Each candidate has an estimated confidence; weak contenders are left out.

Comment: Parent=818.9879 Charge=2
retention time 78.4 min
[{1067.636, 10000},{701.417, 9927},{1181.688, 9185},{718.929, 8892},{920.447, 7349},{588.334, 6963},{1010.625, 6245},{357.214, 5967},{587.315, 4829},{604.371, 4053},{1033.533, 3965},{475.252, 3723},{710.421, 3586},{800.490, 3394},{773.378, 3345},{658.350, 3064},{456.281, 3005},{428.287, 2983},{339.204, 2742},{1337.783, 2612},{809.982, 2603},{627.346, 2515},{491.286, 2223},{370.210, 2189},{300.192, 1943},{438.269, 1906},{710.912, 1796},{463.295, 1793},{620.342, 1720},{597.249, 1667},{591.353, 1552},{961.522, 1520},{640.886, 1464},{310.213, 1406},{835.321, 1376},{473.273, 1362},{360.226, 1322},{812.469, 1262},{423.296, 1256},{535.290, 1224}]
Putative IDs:
1) TVVGVNGPLVILDNVK [almost certain]
Modified residues: none
Molecular formula: C74H129N19O22
Theoretical neutral mass: 1635.9560 Da
Precursor mass error: +3.2 ppm
Explained intensity: 70%
Precursor neutral mass: 1635.961 Da
Stretches of unproven order: T1-V2, P8-L9, N14-K16
Peak labels: 300.192 = b3; 310.213 = int PLV; 339.204 = b4-H2O; 357.214 = b4; 360.226 = y3; 370.210 = int VGVN; 423.296 = int PLVI; 428.287 = a5; 438.269 = b5-H2O; 456.281 = b5; 475.252 = y4; 588.334 = y5; 591.353 = y11++; 627.346 = b7; 640.886 = y12++; 701.417 = y6; 710.421 = y14-NH3++; 718.929 = y14++; 800.490 = y7; 809.982 = parent-H2O++; 1010.625 = y9; 1067.636 = y10; 1181.688 = y11; 1337.783 = y13
Another precursor seems to contribute: LLTYLIFDAPTQGGK (2+, m/z 818.95): 491.286 = b4; 587.315 = y6; 604.371 = b5; 658.350 = y7; 773.378 = y8; 920.447 = y9; 1033.533 = y10

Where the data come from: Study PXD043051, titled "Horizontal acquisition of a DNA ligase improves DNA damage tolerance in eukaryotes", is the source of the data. Source species: Adineta vaga. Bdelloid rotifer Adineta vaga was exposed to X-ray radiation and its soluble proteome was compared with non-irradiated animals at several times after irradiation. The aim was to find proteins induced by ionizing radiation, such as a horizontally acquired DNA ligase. Sample details: material: whole animal soluble protein extract. Protease used: trypsin. The experiment used timsTOF Pro as its mass spectrometer.